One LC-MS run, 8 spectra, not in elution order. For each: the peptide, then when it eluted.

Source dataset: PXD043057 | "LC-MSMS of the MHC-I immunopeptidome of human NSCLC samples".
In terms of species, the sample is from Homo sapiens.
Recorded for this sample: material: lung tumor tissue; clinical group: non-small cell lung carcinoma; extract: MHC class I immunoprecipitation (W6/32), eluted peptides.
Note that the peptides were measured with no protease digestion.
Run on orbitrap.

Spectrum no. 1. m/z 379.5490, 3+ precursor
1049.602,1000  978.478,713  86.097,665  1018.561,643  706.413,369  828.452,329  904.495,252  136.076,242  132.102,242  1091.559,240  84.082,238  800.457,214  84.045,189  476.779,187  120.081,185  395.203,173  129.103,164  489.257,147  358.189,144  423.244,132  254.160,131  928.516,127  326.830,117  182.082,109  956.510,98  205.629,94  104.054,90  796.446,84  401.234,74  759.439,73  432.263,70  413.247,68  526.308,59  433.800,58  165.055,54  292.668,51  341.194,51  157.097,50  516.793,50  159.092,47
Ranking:
1. SPRPPIRQW (high)
Assigned peaks: imm Q-NH3 = 84.045 | imm L/I = 86.097 | a_2 = 157.097 | imm W = 159.092 | b_3 = 341.194 | y_7^2+ = 476.779 | y_3 = 489.257 | y_8-NH3^2+ = 516.793 | y_6 = 796.446 | y_8 = 1049.602
Elution time: 48.4 minutes

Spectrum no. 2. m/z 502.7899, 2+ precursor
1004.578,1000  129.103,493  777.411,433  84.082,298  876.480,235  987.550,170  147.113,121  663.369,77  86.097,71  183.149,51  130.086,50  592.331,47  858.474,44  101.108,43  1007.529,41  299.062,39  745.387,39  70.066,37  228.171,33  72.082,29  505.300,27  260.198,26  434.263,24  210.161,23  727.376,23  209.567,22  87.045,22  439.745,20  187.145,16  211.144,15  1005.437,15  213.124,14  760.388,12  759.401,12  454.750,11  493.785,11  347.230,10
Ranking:
1. KVNASASSLK (high)
Assigned peaks: imm V = 72.082 | imm K-NH3 = 84.082 | imm L/I = 86.097 | a_1 = 101.108 | y_1-H2O = 129.103 | y_1-NH3 = 130.086 | y_1 = 147.113 | b_2-H2O = 210.161 | b_2-NH3 = 211.144 | b_2 = 228.171 | y_2 = 260.198 | y_3 = 347.230 | y_4 = 434.263 | parent-H2O^2+ = 493.785 | y_5 = 505.300 | y_6 = 592.331 | y_7 = 663.369 | b_8-H2O = 727.376 | b_8 = 745.387 | y_8-H2O = 759.401 | y_8-NH3 = 760.388 | y_8 = 777.411 | b_9 = 858.474 | y_9 = 876.480 | parent = 1004.578
Elution time: 18.6 minutes

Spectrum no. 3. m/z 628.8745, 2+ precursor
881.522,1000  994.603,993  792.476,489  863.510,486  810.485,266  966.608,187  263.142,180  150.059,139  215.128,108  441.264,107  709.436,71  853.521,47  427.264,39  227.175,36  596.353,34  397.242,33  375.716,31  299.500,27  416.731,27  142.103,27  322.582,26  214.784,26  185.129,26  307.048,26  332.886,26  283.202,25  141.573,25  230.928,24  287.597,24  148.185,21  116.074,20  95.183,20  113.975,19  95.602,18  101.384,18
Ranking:
1. APRTVALTALLM (high)
Assigned peaks: y_1 = 150.059 | int(AL) = 185.129 | int(LL) = 227.175 | y_2 = 263.142 | b_9^2+ = 441.264 | b_6 = 596.353 | b_7 = 709.436 | b_8-H2O = 792.476 | b_8 = 810.485 | a_9 = 853.521 | b_9-H2O = 863.510 | b_9 = 881.522 | a_10 = 966.608 | b_10 = 994.603
Elution time: 104.9 minutes

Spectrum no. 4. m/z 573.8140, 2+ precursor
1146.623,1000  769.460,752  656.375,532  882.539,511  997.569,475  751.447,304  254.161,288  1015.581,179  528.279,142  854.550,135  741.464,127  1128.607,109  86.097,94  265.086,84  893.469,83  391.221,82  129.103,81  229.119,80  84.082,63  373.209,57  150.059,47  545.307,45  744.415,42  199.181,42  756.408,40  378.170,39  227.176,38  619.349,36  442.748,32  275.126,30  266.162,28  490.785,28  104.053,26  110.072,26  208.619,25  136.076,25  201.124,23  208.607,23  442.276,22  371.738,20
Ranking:
1. RPHHKILDM (high)
Assigned peaks: imm K-NH3 = 84.082 | imm L/I = 86.097 | imm M = 104.053 | imm H = 110.072 | y_1 = 150.059 | int(IL-CO) = 199.181 | int(LD-CO) = 201.124 | int(IL) = 227.176 | int(LD) = 229.119 | b_2 = 254.161 | y_2 = 265.086 | int(HK) = 266.162 | int(HH) = 275.126 | b_3-H2O = 373.209 | y_3 = 378.170 | b_3 = 391.221 | b_4 = 528.279 | y_5 = 619.349 | b_5 = 656.375 | a_6 = 741.464 | b_6-H2O = 751.447 | y_6 = 756.408 | b_6 = 769.460 | a_7 = 854.550 | b_7 = 882.539 | y_7 = 893.469 | b_8 = 997.569 | parent = 1146.623
Elution time: 34.7 minutes

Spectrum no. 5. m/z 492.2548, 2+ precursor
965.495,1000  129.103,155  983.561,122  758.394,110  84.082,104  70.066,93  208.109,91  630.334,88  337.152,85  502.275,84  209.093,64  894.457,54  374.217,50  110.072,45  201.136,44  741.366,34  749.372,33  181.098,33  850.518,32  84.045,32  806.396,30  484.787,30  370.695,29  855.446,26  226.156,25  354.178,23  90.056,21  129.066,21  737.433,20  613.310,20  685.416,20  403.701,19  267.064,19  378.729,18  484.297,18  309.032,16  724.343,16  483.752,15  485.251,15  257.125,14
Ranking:
1. QPQQQRGAA (high)
Assigned peaks: imm P = 70.066 | imm Q-NH3 = 84.045 | y_1 = 90.056 | b_2-H2O = 208.109 | b_2-NH3 = 209.093 | b_3-NH3 = 337.152 | b_3 = 354.178 | y_4 = 374.217 | b_7-NH3^2+ = 403.701 | y_5-NH3 = 485.251 | y_5 = 502.275 | y_6-NH3 = 613.310 | y_6 = 630.334 | y_7-NH3 = 741.366 | b_6-NH3 = 749.372 | y_7 = 758.394 | b_7-NH3 = 806.396 | y_8 = 855.446 | b_8 = 894.457
Elution time: 8.8 minutes

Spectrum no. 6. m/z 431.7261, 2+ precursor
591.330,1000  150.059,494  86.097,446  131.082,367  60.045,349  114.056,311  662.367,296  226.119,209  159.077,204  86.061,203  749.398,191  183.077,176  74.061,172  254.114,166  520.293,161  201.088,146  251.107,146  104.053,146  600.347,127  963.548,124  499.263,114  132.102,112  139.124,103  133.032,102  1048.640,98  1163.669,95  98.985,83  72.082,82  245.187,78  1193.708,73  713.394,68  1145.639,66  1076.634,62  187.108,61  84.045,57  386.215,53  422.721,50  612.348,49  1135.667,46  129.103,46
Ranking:
1. (+42.01)-ASAARLTM (high)
Assigned peaks: imm S = 60.045 | imm T = 74.061 | a_1 = 86.061 | imm L/I = 86.097 | imm M = 104.053 | b_1 = 114.056 | int(SA-CO) = 131.082 | y_1 = 150.059 | int(SA) = 159.077 | b_2-H2O = 183.077 | b_2 = 201.088 | y_2 = 251.107 | b_3-H2O = 254.114 | int(SAAR) = 386.215 | parent-H2O^2+ = 422.721 | b_5 = 499.263 | y_4 = 520.293 | y_5 = 591.330 | b_6 = 612.348 | y_6 = 662.367 | b_7 = 713.394 | y_7 = 749.398
Looks chimeric with: TPRLPQRNLSL, 3+, precursor 432.26. Ions: y_1 = 132.102 | b_8 = 963.548 | b_9 = 1076.634 | b_10 = 1163.669 | y_10 = 1193.708
Elution time: 58.9 minutes

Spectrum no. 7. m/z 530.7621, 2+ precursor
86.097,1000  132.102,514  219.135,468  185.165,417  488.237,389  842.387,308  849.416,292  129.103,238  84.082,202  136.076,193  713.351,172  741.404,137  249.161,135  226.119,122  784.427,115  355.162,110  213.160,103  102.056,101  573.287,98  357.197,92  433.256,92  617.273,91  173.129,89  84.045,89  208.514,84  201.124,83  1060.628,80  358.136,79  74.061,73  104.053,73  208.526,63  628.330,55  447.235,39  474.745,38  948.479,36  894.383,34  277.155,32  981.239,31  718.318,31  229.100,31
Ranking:
1. KPMMPQESL (high)
Assigned peaks: imm E-H2O = 84.045 | imm K-NH3 = 84.082 | imm L/I = 86.097 | imm E = 102.056 | imm M = 104.053 | y_1 = 132.102 | y_2-H2O = 201.124 | y_2 = 219.135 | int(PQ) = 226.119 | int(PM) = 229.100 | int(PQE) = 355.162 | b_3 = 357.197 | b_4 = 488.237 | y_5 = 573.287 | b_6 = 713.351 | b_7 = 842.387
Elution time: 55.3 minutes

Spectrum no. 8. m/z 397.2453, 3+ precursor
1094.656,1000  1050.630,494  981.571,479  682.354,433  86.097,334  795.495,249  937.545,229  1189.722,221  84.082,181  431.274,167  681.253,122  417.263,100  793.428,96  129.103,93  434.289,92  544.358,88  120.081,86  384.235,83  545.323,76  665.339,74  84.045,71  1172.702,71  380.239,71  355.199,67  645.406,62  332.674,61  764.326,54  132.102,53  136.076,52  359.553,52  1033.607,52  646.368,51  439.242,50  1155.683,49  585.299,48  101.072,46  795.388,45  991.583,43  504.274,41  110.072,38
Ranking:
1. RLFQTIQRK (high)
Assigned peaks: imm Q-NH3 = 84.045 | imm K-NH3 = 84.082 | imm L/I = 86.097 | imm Q = 101.072 | imm F = 120.081 | y_1-H2O = 129.103 | b_3 = 417.263 | y_3 = 431.274 | y_4 = 544.358 | b_4 = 545.323 | y_5 = 645.406 | b_5 = 646.368 | parent = 1189.722
Elution time: 35.5 minutes